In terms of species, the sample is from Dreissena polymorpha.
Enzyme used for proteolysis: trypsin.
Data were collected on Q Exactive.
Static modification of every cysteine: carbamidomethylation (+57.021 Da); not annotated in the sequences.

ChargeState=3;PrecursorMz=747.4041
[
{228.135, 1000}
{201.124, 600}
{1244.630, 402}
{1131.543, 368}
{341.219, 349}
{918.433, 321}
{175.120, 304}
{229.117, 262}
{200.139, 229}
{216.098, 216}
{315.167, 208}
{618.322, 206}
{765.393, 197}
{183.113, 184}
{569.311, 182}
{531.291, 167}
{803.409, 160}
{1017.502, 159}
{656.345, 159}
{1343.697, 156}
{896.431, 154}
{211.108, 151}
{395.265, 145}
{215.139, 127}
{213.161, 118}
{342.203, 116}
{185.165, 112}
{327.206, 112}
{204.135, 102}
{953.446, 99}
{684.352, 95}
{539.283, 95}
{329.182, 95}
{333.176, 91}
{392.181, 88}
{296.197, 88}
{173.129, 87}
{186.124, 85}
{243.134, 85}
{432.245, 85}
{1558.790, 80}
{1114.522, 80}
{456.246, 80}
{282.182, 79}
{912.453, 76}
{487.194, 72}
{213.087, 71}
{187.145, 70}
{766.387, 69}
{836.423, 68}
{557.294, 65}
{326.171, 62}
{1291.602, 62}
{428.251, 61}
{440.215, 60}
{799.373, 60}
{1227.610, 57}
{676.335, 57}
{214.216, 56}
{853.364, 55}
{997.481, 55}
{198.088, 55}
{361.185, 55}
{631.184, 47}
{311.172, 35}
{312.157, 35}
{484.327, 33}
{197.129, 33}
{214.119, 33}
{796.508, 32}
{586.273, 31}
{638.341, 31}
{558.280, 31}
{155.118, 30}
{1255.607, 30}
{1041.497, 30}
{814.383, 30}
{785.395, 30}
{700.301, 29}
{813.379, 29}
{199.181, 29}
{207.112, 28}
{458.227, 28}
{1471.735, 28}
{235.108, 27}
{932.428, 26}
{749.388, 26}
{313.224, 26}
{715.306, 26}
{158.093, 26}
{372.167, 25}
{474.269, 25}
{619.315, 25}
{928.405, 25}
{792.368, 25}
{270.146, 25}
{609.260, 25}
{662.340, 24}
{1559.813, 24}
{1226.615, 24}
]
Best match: INLVELSQVLNVDFSHVEGK (prob. 0.99)
Monoisotopic mass: 2239.1848 Da
Matched intensity: 66%
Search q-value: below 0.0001
From protein: E3 UFM1-protein ligase 1-like N-terminal domain-containing protein (DPMN_043975, A0A9D4CKD1)
Location: 6-25
Observed mass: 2239.190 Da
Assigned peaks:
b2: 228.135
internal LS: 201.124
y11: 1244.630
y10: 1131.543
b3: 341.219
y8: 918.433
internal VE: 229.117
a2: 200.139
internal SQ: 216.098
y3-H2O: 315.167
internal LS-H2O: 183.113
y5: 569.311
y7: 803.409
y9: 1017.502
y12: 1343.697
b2-NH3: 211.108
internal EL-CO: 215.139
internal LV: 213.161
internal LVE: 342.203
internal LV-CO: 185.165
internal NLV: 327.206
y2: 204.135
internal LSQ: 329.182
y3: 333.176
internal LS-CO: 173.129
y2-H2O: 186.124
internal EL: 243.134
y4: 432.245
y14: 1558.790
y10-NH3: 1114.522
internal NLVE: 456.246
internal DFSH: 487.194
internal LSQV: 428.251
y11-NH3: 1227.610
internal SQ-H2O: 198.088
internal LSQ-H2O: 311.172
internal NV: 214.119
y7-H2O: 785.395
internal FS-CO: 207.112
internal ELSQ: 458.227
internal FS: 235.108
a3: 313.224
internal FSH: 372.167
y11-H2O: 1226.615